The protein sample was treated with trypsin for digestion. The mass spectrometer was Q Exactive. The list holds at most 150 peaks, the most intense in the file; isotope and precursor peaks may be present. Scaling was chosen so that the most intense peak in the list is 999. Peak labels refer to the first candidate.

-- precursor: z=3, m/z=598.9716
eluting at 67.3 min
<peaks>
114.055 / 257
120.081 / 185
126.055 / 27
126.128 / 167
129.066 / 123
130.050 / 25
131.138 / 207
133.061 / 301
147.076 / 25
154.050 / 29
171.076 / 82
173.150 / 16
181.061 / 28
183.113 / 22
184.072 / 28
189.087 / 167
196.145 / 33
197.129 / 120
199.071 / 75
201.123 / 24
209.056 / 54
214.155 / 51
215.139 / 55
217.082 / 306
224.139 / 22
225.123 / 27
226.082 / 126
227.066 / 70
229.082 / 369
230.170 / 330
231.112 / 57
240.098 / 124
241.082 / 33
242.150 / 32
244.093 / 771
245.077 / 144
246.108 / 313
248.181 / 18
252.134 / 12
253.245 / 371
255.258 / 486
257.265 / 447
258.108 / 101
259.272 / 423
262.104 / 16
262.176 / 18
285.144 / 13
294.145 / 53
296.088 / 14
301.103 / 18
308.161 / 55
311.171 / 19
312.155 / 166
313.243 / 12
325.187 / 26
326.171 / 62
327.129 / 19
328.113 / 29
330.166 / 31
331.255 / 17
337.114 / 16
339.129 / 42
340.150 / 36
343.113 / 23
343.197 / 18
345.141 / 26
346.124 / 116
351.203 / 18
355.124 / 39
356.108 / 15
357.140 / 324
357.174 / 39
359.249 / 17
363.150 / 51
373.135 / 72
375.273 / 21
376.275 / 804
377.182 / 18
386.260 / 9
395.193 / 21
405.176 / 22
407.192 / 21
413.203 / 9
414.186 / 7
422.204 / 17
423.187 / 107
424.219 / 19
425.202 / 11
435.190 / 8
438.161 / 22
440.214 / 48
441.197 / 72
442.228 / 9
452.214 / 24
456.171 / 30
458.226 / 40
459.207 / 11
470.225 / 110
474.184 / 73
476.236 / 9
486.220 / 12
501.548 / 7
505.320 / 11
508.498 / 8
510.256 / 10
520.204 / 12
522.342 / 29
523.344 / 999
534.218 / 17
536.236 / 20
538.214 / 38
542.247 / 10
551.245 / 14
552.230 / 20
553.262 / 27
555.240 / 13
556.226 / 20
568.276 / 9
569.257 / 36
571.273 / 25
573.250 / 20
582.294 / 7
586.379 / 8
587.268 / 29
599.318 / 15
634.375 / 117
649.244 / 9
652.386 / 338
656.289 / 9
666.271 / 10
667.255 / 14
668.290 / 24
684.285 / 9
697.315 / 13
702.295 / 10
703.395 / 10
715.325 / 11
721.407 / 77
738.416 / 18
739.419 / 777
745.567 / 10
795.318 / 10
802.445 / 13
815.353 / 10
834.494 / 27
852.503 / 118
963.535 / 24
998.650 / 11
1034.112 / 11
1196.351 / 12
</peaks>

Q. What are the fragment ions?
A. 376.275 y_1; 523.344 y_2; 262.176 y_2²⁺; 652.386 y_3; 739.419 y_4; 852.503 y_5; 114.055 b_1; 229.082 b_2; 357.140 b_3; 470.225 b_4; 571.273 b_5; 359.249 y_1-NH3; 634.375 y_3-H2O; 721.407 y_4-H2O; 834.494 y_5-H2O; 963.535 y_6-NH3; 339.129 b_3-H2O; 452.214 b_4-H2O; 553.262 b_5-H2O; 668.290 b_6-H2O; 442.228 a_4; 183.113 int IS-H2O; 189.087 int TD-CO; 197.129 int LT-H2O; 199.071 int TD-H2O; 201.123 int IS; 214.155 int QL-CO; 215.139 int LT; 217.082 int TD; 227.066 int DE-H2O; 240.098 int EQ-H2O; 242.150 int QL; 244.093 int DQ; 245.077 int DE; 258.108 int EQ; 312.155 int LTD-H2O; 325.187 int QLT-H2O; 328.113 int TDE-H2O; 330.166 int LTD; 343.197 int QLT; 346.124 int TDE; 355.124 int DEQ-H2O; 373.135 int DEQ; 458.226 int DQLT; 459.207 int LTDE; 474.184 int TDEQ; 486.220 int DEQI; 120.081 F immonium; 230.170 intact tag; 126.128 tag reporter; 131.138 tag reporter

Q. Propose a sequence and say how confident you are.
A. (+42.01)-ADQLTDEQISEFK(+229.16)
ID confidence: 0.99

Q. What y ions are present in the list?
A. y1, y2, y3, y4 and y5.